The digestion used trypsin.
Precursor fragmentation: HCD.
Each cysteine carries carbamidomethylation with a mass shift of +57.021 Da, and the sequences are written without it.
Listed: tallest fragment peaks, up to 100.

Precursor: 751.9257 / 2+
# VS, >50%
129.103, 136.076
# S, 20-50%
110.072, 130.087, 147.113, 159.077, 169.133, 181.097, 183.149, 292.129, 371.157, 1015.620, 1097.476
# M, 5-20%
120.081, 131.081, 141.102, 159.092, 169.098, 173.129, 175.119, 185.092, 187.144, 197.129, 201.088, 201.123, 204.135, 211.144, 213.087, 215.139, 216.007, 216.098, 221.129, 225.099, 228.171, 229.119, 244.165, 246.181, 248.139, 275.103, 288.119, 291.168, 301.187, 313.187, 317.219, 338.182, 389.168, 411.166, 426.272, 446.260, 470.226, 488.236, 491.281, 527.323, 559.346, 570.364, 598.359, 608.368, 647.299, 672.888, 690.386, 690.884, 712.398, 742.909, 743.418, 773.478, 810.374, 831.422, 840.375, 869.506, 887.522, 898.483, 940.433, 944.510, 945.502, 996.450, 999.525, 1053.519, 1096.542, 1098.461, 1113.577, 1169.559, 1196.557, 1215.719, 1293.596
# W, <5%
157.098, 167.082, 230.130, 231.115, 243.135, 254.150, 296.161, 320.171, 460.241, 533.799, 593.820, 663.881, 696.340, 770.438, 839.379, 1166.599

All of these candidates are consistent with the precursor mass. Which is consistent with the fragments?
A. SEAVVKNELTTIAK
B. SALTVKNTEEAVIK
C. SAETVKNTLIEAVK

It is C, SAETVKNTLIEAVK.

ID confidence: 99%
Annotation: 129.103 y1-H2O, 147.113 y1, 159.077 b2, 130.087 y1-NH3, 1015.620 y9, 371.157 b4-H2O, 887.522 y8, 389.168 b4, 131.081 a2, 288.119 b3, 944.510 b9, 246.181 y2, 317.219 y3, 470.226 b5-H2O, 446.260 y4, 559.346 y5, 488.236 b5, 773.478 y7, 831.422 b8, 869.506 y8-H2O, 228.171 y2-H2O, 608.368 y11²⁺, 672.888 y12²⁺, 743.418 precursor-NH3²⁺, 460.241 a5, 593.820 b11²⁺, 663.881 y12-H2O²⁺